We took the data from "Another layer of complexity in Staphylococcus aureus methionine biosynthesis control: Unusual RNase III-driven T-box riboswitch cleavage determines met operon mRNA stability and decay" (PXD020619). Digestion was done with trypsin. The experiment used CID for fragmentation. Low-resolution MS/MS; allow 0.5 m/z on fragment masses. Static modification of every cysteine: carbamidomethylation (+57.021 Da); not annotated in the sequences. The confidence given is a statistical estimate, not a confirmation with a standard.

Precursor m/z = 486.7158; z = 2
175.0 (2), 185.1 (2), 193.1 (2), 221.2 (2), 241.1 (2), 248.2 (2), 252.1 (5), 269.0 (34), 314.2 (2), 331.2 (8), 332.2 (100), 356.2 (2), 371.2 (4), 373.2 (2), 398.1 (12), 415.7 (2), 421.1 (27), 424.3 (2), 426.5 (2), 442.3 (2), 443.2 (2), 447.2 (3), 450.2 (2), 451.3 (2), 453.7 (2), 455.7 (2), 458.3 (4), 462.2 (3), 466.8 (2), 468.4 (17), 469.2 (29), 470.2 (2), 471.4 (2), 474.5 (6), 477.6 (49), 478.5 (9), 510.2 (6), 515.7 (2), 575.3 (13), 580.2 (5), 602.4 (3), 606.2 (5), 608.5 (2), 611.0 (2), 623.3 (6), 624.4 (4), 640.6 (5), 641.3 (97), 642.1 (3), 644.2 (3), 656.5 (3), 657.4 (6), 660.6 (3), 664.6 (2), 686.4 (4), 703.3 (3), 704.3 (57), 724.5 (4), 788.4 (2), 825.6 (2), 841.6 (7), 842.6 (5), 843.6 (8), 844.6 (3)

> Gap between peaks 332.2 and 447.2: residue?
With a residue mass of 115.0, aspartate (D) matches the gap of 115.0.

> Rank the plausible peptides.
MHEQDFR(+10.01)
Probability: 99%
Runners-up: none found

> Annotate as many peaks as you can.
185.1 y1
241.1 a2
269.0 b2
314.2 y2-H2O
332.2 y2
398.1 b3
421.1 y6++
447.2 y3
477.6 precursor-H2O++
575.3 y4
623.3 b5-H2O
641.3 b5
642.1 b5 iso1
686.4 y5-H2O
704.3 y5
788.4 b6